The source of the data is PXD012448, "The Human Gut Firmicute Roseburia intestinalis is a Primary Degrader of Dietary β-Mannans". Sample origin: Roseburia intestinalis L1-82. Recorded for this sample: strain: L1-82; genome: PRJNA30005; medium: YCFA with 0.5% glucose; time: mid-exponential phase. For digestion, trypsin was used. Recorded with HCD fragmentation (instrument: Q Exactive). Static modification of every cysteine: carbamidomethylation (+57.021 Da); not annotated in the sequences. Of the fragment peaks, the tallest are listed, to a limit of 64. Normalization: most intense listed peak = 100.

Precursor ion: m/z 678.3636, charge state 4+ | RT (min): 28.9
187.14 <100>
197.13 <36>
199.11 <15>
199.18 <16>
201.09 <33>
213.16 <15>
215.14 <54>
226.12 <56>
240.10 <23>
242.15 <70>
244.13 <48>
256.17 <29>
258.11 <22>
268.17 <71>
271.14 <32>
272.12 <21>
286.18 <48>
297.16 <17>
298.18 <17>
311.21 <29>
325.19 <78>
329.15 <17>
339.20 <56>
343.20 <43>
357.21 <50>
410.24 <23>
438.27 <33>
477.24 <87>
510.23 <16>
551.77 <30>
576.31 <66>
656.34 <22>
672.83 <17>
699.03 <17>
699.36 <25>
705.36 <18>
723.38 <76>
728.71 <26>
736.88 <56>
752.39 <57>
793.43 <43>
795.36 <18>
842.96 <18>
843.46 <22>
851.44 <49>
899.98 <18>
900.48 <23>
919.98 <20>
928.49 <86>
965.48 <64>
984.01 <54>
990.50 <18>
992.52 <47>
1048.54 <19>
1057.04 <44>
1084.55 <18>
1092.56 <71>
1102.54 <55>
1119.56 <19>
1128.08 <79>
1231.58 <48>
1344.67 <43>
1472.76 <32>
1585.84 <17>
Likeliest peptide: VAATIAAEQGNVIKLEHNQFVSTNR, very strong
Modified residues: none; Precursor error: +2.0 ppm; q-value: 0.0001; Measured neutral mass: 2709.425 Da
Explained peaks:
187.14 <100> internal TI-CO
197.13 <36> internal TI-H2O
199.11 <15> ?
199.18 <16> ?
201.09 <33> internal AE
213.16 <15> internal VI
215.14 <54> internal TI
226.12 <56> internal AAT-H2O
240.10 <23> internal EQ-H2O
242.15 <70> b3
244.13 <48> internal AAT
256.17 <29> internal IAA
258.11 <22> internal EQ
268.17 <71> internal ATI-H2O
271.14 <32> internal GNV
272.12 <21> internal AAE
286.18 <48> internal ATI
297.16 <17> ?
298.18 <17> ?
311.21 <29> ?
325.19 <78> b4-H2O
329.15 <17> internal AEQ
339.20 <56> ?
343.20 <43> b4
357.21 <50> internal AATI
410.24 <23> ?
438.27 <33> b5-H2O
477.24 <87> y4
510.23 <16> ?
551.77 <30> y9²⁺
576.31 <66> y5
656.34 <22> ?
672.83 <17> y11²⁺
699.03 <17> ?
699.36 <25> ?
705.36 <18> y6-H2O
723.38 <76> y6
728.71 <26> y19³⁺
736.88 <56> y12²⁺
752.39 <57> y20³⁺
793.43 <43> y13²⁺
795.36 <18> ?
842.96 <18> y14²⁺
843.46 <22> y14²⁺ M+1
851.44 <49> y7
899.98 <18> y15²⁺
900.48 <23> y15²⁺ M+1
919.98 <20> y16-NH3²⁺
928.49 <86> y16²⁺
965.48 <64> y8
984.01 <54> y17-NH3²⁺
990.50 <18> ?
992.52 <47> y17²⁺
1048.54 <19> y18-NH3²⁺
1057.04 <44> y18²⁺
1084.55 <18> ?
1092.56 <71> y19²⁺
1102.54 <55> y9
1119.56 <19> y20-NH3²⁺
1128.08 <79> y20²⁺
1231.58 <48> y10
1344.67 <43> y11
1472.76 <32> y12
1585.84 <17> y13